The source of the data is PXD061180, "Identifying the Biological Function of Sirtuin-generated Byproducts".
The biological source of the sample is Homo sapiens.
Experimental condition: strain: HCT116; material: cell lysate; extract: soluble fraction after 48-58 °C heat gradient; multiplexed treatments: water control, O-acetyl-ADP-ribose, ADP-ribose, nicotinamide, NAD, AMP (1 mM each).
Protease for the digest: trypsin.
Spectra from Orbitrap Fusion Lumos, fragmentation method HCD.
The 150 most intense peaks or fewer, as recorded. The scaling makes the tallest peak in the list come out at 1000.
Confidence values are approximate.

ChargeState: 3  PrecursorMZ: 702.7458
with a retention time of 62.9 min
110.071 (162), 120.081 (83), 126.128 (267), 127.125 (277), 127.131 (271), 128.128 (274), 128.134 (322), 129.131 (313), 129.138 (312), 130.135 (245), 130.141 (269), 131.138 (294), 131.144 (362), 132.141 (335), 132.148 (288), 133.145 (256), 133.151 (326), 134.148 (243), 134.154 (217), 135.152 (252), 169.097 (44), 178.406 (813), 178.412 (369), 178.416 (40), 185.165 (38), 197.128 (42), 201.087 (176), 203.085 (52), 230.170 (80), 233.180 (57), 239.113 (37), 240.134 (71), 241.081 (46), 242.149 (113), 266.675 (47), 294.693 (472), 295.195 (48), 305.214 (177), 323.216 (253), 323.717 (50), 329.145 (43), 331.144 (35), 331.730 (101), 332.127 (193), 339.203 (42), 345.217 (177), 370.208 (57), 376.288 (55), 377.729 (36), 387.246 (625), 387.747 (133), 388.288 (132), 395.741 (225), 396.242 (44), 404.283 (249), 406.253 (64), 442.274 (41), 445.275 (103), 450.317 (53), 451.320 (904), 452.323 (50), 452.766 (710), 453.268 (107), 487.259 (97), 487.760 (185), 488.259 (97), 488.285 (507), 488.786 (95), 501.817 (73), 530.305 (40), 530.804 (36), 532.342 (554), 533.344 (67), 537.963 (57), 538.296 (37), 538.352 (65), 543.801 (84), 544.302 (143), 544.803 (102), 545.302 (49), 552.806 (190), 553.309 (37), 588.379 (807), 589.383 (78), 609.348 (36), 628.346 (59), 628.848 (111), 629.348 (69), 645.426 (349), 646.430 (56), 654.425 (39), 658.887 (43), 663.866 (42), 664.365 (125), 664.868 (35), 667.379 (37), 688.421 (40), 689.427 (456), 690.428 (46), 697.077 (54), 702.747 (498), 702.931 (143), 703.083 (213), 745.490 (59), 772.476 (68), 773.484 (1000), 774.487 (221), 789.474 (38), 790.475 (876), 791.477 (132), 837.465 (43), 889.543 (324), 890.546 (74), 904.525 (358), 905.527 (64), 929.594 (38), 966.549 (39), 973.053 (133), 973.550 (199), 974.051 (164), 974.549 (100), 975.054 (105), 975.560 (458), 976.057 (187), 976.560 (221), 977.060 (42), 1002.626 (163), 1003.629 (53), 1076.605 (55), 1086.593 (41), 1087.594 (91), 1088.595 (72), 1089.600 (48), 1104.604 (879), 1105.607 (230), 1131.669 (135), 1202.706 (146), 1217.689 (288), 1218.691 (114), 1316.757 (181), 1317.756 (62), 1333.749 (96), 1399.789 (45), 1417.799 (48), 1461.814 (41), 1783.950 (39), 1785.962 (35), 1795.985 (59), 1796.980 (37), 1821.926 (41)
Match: [+304.2071]-VQLQMAELVTTHK[+304.2071] (99%)
Modifications: a TMTpro tag on the N-terminus and a TMTpro tag on K13
Formula: C81[13C]14H162N20[15N]4O26S
Monoisotopic mass: 2105.2164 Da
Precursor mass error: -0.4 ppm
Cleavages seen: 12 of 12
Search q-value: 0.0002
Source protein: Rab GTPase-binding effector protein 2 (RABEP2, Q9H5N1)
Residues: 359-371
Measured neutral mass: 2105.216 Da
Labelled peaks: 451.320 = y1; 588.379 = y2; 294.693 = y2²⁺; 689.427 = y3; 345.217 = y3²⁺; 790.475 = y4; 395.741 = y4²⁺; 889.543 = y5; 445.275 = y5²⁺; 1002.626 = y6; 501.817 = y6²⁺; 1131.669 = y7; 1202.706 = y8; 1333.749 = y9; 667.379 = y9²⁺; 1461.814 = y10; 404.283 = b1; 532.342 = b2; 645.426 = b3; 773.484 = b4; 904.525 = b5; 975.560 = b6; 1104.604 = b7; 1217.689 = b8; 1316.757 = b9; 1417.799 = b10; 1086.593 = b7-H2O; 1399.789 = b10-H2O; 376.288 = a1; 745.490 = a4; 1076.605 = a7; 697.077 = p-NH3³⁺; 702.747 = p³⁺; 201.087 = internal AE; 203.085 = internal MA; 239.113 = internal TH; 242.149 = internal QL; 331.144 = internal QMA; 332.127 = internal MAE; 370.208 = internal QLQ; 110.071 = immonium H; 305.214 = cleaved tag; 126.128 = reporter; 127.125 = reporter; 127.131 = reporter; 128.128 = reporter; 128.134 = reporter; 129.131 = reporter; 129.138 = reporter; 130.135 = reporter; 130.141 = reporter; 131.138 = reporter; 131.144 = reporter; 132.141 = reporter; 132.148 = reporter; 133.145 = reporter; 133.151 = reporter; 134.148 = reporter; 134.154 = reporter; 135.152 = reporter; 295.195 = y2²⁺ iso1; 396.242 = y4²⁺ iso1; 452.323 = y1 iso1; 533.344 = b2 iso1; 589.383 = y2 iso1; 646.430 = b3 iso1; 690.428 = y3 iso1; 703.083 = p³⁺ iso1; 774.487 = b4 iso1; 791.477 = y4 iso1; 890.546 = y5 iso1; 905.527 = b5 iso1; 976.560 = b6 iso1; 1003.629 = y6 iso1; 1105.607 = b7 iso1; 1218.691 = b8 iso1; 1317.756 = b9 iso1